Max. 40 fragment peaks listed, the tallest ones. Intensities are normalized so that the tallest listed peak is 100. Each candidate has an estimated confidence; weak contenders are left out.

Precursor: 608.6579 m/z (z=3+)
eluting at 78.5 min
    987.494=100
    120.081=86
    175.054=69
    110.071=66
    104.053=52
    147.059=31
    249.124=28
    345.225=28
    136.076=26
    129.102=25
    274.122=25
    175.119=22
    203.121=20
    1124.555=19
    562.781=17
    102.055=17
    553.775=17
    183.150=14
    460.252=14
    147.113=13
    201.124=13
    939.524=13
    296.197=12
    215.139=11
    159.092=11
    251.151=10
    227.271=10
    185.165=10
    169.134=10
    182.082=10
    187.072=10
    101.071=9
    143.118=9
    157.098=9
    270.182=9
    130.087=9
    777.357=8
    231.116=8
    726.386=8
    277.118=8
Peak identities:
175.119	y1+
345.225	y3+
460.252	y4+
777.357	y7+
987.494	y9+
1124.555	y10+
562.781	y10++
726.386	y13++
175.054	b1+
274.122	b2+
553.775	y10-H2O++
147.059	a1+
201.124	int. VT
215.139	int. TL
251.151	int. IH
104.053	imm. M
110.071	imm. H
Hits:
  [+43.0058]-MVVTLIHPIAMDDGLR (90%)
Elemental formula: C79H134N22O23S2
Theoretical neutral mass: 1822.9434 Da
Matched intensity: 58%
Backbone bonds with an ion: 9 of 15
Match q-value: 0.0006
Observed mass: 1822.952 Da

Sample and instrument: Digestion enzyme: trypsin. Which fragmentation method? HCD.